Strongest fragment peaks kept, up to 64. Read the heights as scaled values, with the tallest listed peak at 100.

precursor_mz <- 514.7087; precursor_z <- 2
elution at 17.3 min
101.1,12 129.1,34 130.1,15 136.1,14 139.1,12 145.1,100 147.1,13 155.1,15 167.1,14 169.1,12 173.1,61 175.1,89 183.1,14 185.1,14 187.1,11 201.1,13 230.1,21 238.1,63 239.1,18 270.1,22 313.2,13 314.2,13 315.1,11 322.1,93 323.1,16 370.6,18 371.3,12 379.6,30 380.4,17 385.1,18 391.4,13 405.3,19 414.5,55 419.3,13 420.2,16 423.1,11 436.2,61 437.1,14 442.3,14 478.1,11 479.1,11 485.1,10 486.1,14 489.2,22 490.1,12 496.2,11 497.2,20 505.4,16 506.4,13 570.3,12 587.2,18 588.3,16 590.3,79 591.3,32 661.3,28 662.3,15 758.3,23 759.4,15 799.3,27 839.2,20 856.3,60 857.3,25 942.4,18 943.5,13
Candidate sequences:
#1 TAGPDC(+47.98)NFR 90%
Modified residues: trioxidation on C6
Molecular formula: C40H61N13O17S
Error: -0.1 ppm
Bonds covered: 6 of 8
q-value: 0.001
Protein match: Titin (TTN, Q8WZ42)
Organism: Homo sapiens
Observed mass: 1027.403 Da
Labelled peaks:
a2	145.1
b2-H2O	155.1
b2	173.1
y1	175.1
b3	230.1
y2	322.1
y3	436.2
y3 13C	437.1
b5	442.3
y4	587.2
y6	799.3
y7	856.3
y7 13C	857.3

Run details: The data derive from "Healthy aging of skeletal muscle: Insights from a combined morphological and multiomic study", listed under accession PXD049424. Sample origin: Homo sapiens. Sample details: material: skeletal muscle biopsy; clinical group: healthy (no neuromuscular disorder); extract: whole tissue protein lysate, tryptic digest. Proteins were proteolysed with trypsin. Fragmentation was carried out by HCD, with Orbitrap Fusion Lumos as the instrument. Low-resolution MS/MS; allow 0.5 m/z on fragment masses.